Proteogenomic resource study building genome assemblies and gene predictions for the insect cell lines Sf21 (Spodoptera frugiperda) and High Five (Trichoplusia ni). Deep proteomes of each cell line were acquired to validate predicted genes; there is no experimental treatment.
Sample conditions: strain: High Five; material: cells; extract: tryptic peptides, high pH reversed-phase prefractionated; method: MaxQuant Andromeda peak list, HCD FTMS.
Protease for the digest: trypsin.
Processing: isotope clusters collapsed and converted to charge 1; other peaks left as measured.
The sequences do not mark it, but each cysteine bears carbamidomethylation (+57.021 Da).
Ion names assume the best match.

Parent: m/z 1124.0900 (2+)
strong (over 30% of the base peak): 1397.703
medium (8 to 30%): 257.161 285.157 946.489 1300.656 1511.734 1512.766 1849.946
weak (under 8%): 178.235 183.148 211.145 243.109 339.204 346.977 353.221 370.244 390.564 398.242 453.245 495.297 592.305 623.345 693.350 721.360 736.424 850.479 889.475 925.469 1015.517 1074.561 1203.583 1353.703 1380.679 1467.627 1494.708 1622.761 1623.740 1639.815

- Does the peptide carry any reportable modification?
  Nope.

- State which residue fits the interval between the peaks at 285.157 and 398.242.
  The gap is 113.085, which matches leucine or isoleucine (L/I), residue mass 113.084.

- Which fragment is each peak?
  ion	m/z
y(5)+	592.305
y(6)+	693.350
y(8)+	889.475
y(9)+	946.489
y(10)+	1074.561
y(11)+	1203.583
y(12)+	1300.656
y(13)+	1397.703
y(14)+	1511.734
y(15)+	1639.815
y(17)+	1849.946
y(17)++	925.469
b(4)+	285.157
b(5)+	398.242
b(6)+	495.297
b(8)+	736.424
b(9)+	850.479
y(13)-NH3+	1380.679
y(14)-NH3+	1494.708
y(15)-NH3+	1622.761
a(4)+	257.161
a(5)+	370.244
LP-CO internal	183.148
LP internal	211.145
QN internal	243.109
PLQ internal	339.204
PLQN internal	453.245

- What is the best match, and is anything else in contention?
  GGGILPLQNPPEQGPVTTTNTR
Probability: 99%